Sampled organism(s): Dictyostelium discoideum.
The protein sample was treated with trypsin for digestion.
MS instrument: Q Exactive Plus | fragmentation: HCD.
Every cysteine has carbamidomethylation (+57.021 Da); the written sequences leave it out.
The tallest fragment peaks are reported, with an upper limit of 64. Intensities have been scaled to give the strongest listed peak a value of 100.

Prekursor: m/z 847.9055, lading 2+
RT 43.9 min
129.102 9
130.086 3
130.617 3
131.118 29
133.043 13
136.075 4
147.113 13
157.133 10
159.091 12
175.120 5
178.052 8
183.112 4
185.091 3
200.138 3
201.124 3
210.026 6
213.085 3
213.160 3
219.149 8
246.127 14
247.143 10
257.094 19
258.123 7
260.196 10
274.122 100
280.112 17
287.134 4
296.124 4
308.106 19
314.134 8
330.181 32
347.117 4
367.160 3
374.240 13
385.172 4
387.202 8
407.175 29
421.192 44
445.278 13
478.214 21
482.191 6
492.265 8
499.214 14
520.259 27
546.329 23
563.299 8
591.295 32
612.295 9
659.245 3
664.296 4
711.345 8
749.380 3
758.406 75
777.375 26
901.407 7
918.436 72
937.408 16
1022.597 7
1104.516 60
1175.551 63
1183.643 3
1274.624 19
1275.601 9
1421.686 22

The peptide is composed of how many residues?
14 residues in total.

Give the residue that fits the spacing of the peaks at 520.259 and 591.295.
Gap: 71.036 | Match: alanine (A) | Residue mass: 71.037

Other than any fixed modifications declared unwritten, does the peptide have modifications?
No, none.

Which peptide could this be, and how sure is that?
- ICFVAWCPDTANIK | high

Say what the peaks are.
147.113 = y1+ +K | 260.196 = y2+ +I | 374.240 = y3+ +N | 445.278 = y4+ +A | 546.329 = y5+ +T | 758.406 = y7+ +PD | 918.436 = y8+ +C | 1104.516 = y9+ +W | 1175.551 = y10+ +A | 1274.624 = y11+ +V | 1421.686 = y12+ +F | 711.345 = y12++ | 274.122 = b2+ +IC | 421.192 = b3+ +F | 520.259 = b4+ +V | 591.295 = b5+ +A | 777.375 = b6+ +W | 937.408 = b7+ +C | 129.102 = y1-H2O+ | 130.086 = y1-NH3+ | 901.407 = y8-NH3+ | 246.127 = a2+ | 492.265 = a4+ | 563.299 = a5+ | 749.380 = a6+ | 185.091 = int(PD-CO) | 213.085 = int(PD) | 219.149 = int(FV-CO) | 247.143 = int(FV) | 258.123 = int(AW) | 280.112 = int(CF-CO) | 287.134 = int(TAN) | 296.124 = int(PDT-H2O) | 308.106 = int(CF) | 314.134 = int(PDT) | 347.117 = int(WC) | 385.172 = int(PDTA) | 407.175 = int(CFV) | 478.214 = int(CFVA) | 499.214 = int(PDTAN) | 612.295 = int(PDTANI) | 133.043 = immonium C(cam) | 159.091 = immonium W